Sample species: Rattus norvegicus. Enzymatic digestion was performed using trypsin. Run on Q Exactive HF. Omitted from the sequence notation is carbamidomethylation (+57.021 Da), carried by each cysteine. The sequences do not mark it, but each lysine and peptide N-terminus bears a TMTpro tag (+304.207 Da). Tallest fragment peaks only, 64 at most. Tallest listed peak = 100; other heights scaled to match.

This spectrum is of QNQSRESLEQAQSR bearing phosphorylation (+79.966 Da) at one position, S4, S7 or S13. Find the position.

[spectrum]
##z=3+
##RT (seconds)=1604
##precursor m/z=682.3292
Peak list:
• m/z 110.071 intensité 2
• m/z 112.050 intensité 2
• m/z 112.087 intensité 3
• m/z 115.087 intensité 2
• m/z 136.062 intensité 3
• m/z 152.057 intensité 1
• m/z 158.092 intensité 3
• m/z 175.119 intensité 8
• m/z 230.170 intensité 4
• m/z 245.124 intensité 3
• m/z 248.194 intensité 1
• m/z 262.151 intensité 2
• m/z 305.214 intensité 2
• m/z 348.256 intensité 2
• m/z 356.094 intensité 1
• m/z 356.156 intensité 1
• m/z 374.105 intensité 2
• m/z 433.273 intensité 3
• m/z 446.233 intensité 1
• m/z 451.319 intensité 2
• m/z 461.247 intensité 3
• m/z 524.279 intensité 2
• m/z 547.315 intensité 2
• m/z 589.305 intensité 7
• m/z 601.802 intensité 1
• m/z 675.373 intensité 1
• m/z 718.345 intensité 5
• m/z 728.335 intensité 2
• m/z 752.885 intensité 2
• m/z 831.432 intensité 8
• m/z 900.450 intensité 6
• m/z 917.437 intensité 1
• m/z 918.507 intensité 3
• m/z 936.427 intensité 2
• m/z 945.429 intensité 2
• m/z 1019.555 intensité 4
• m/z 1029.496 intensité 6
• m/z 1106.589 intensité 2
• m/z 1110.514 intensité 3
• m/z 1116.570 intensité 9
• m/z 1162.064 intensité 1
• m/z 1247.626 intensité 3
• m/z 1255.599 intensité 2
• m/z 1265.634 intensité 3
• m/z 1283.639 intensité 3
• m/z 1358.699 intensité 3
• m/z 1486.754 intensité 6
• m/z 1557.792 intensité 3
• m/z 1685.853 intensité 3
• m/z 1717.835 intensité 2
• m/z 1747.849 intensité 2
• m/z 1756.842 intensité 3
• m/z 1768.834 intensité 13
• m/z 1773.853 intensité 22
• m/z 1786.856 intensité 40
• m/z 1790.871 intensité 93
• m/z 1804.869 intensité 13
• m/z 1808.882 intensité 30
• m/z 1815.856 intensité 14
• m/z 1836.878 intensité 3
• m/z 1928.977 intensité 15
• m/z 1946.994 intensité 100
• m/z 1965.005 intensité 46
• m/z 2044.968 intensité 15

The modification must be on S7, not on S4, to fit b_6++ at 524.279 and b_5 at 918.507. ion(s): y_5 at 589.305, y_6 at 718.345 and y_7 at 831.432 | fits: S7 | does not fit: S13. So it is S7: QNQSRES(+79.97)LEQAQSR.

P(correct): 0.99
Identified fragments: 175.119 (y_1) | 262.151 (y_2) | 461.247 (y_4) | 589.305 (y_5) | 718.345 (y_6) | 831.432 (y_7) | 433.273 (b_1) | 547.315 (b_2) | 675.373 (b_3) | 918.507 (b_5) | 524.279 (b_6++) | 158.092 (y_1-NH3) | 245.124 (y_2-NH3) | 900.450 (y_8-H3PO4) | 1029.496 (y_9-H3PO4) | 1116.570 (b_7-H3PO4) | 1358.699 (b_9-H3PO4) | 1486.754 (b_10-H3PO4) | 1557.792 (b_11-H3PO4) | 1685.853 (b_12-H3PO4) | 2044.968 (precursor) | 112.087 (R-NH3 immonium) | 305.214 (whole tag)